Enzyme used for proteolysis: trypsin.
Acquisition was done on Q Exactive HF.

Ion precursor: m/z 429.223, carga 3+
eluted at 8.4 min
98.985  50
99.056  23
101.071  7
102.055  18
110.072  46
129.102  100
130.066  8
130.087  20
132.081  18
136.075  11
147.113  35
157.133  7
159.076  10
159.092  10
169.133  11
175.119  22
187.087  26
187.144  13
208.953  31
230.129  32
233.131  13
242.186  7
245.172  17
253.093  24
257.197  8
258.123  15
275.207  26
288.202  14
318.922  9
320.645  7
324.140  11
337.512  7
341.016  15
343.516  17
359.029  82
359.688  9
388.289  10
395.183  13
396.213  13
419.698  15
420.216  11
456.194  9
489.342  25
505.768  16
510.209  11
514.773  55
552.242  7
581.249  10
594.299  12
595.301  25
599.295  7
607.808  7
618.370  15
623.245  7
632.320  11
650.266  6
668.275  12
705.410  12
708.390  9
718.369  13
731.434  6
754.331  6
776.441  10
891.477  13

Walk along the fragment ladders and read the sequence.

The precursor at m/z 429.223 with charge 3+ has a neutral mass of 1284.647 Da.

y series, read from the C-terminus, beginning at water plus a proton (19.018):
y1 147.113: +128.095 = K
y2 275.207: +128.094 = K
y3 388.289: +113.082 = L/I
y4 489.342: +101.053 = T
y5 618.370: +129.028 = E
y6 705.410: +87.040 = S
y7 776.441: +71.031 = A
y8 891.477: +115.036 = D
Whole peptide (MH+) minus the last y ion: 394.18 = a gap, not read here

b-ion ladder, read starting at the N-terminus, from a single proton (1.007):
b2 258.123: +257.116 = a gap that could be A + W, or E + Q
b3 395.183: +137.060 = H
b4 510.209: +115.026 = D
b5 581.249: +71.040 = A
b6 668.275: +87.026 = S

That gives [gap 257.116]HDASETLKK; these steps do not settle the rest. Mass does not tell L from I, so L stands for either.

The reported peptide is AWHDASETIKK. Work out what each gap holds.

Gap 257.116 -> AW (257.116)
The whole peptide comes to 1284.646 Da, against 1284.647 measured.

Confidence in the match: very high, 99%
Assigned peaks: 102.055 is imm E | 110.072 is imm H | 129.102 is y1-H2O | 130.087 is y1-NH3 | 147.113 is y1 | 159.092 is imm W | 230.129 is a2 | 245.172 is y4^2 | 257.197 is y2-H2O | 258.123 is b2 | 275.207 is y2 | 343.516 is y9^3 | 388.289 is y3 | 395.183 is b3 | 489.342 is y4 | 505.768 is y9-H2O^2 | 510.209 is b4 | 514.773 is y9^2 | 581.249 is b5 | 599.295 is y10-NH3^2 | 607.808 is y10^2 | 618.370 is y5 | 650.266 is b6-H2O | 668.275 is b6 | 705.410 is y6 | 776.441 is y7 | 891.477 is y8